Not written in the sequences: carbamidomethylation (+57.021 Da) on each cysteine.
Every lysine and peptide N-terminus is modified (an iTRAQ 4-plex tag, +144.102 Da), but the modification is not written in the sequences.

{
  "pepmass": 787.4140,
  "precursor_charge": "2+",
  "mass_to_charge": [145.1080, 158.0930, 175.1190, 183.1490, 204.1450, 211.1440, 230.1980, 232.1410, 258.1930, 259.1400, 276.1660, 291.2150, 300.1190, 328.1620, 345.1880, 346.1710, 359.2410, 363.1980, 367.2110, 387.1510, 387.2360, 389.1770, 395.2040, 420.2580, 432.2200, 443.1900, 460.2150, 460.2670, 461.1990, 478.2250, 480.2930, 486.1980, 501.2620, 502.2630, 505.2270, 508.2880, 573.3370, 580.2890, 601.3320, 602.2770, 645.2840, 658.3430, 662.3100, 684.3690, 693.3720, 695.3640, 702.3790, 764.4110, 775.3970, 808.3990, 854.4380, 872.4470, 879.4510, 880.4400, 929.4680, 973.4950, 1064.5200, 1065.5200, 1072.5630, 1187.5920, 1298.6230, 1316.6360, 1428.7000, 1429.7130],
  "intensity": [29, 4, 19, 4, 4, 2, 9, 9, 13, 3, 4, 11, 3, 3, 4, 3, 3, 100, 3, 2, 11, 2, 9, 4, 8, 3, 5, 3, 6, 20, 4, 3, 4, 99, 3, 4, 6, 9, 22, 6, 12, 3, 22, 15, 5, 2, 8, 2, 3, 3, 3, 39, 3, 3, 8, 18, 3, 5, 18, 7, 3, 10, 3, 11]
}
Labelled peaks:
175.1190 → y1 +R
276.1660 → y2 +T
363.1980 → y3 +S
478.2250 → y4 +D
662.3100 → y6 +PS
775.3970 → y7 +I
872.4470 → y8 +P
973.4950 → y9 +T
1072.5630 → y10 +V
1187.5920 → y11 +D
1316.6360 → y12 +E
258.1930 → b1 +I
387.2360 → b2 +E
502.2630 → b3 +D
601.3320 → b4 +V
702.3790 → b5 +T
158.0930 → y1-NH3
259.1400 → y2-NH3
345.1880 → y3-H2O
346.1710 → y3-NH3
460.2150 → y4-H2O
461.1990 → y4-NH3
645.2840 → y6-NH3
854.4380 → y8-H2O
1298.6230 → y12-H2O
684.3690 → b5-H2O
230.1980 → a1
359.2410 → a2
573.3370 → a4
183.1490 → internal PI-CO
211.1440 → internal PI
300.1190 → internal PSD
387.1510 → internal PSDS
145.1080 → whole tag
Peptide call: IEDVTPIPSDSTR
Confidence: almost certain, 99%
PTMs: only the fixed ones | Monoisotopic mass: 1572.8117 Da | Precursor mass error: +1.1 ppm | Cleavages seen: 11 of 12 | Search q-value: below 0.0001 | From protein: Small ribosomal subunit protein uS11 (Rps14, P62264) | Residues: 129-141 | Protein's organism: Mus musculus

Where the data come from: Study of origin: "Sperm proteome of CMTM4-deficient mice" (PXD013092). In terms of species, the sample is from Mus musculus. Sample conditions: material: sperm; itraq mix: Cmtm4 knockout and wild type. The protease here was trypsin. Mass spectrometer used: Q Exactive.